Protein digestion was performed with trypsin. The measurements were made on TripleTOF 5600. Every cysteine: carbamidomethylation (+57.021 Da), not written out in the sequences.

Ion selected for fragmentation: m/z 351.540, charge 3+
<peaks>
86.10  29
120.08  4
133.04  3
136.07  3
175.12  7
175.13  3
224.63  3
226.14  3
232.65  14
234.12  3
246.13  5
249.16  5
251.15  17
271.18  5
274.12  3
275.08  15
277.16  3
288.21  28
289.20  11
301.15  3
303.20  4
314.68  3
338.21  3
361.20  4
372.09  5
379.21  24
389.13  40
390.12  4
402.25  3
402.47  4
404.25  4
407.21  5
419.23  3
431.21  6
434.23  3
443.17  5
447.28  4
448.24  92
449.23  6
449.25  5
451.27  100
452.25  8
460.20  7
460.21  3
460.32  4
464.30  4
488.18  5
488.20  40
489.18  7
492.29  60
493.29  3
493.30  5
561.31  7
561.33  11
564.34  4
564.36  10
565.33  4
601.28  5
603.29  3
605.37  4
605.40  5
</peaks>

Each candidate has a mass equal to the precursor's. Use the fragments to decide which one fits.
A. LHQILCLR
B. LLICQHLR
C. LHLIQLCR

Result: A, LHQILCLR. Per candidate, the matched b and y ions number 9 for A, 2 for B and 5 for C.

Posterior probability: 0.99
Fragment assignments: 448.24 [y3] | 492.29 [b4] | 86.10 [immonium L/I] | 288.21 [y2] | 379.21 [b3] | 251.15 [b2] | 175.12 [y1] | 561.31 [y4] | 431.21 [y3-NH3] | 271.18 [y2-NH3] | 246.13 [LC-CO internal] | 361.20 [b3-H2O] | 464.30 [a4] | 605.37 [b5] | 303.20 [b5^2] | 133.04 [immonium C(cam)] | 274.12 [LC internal]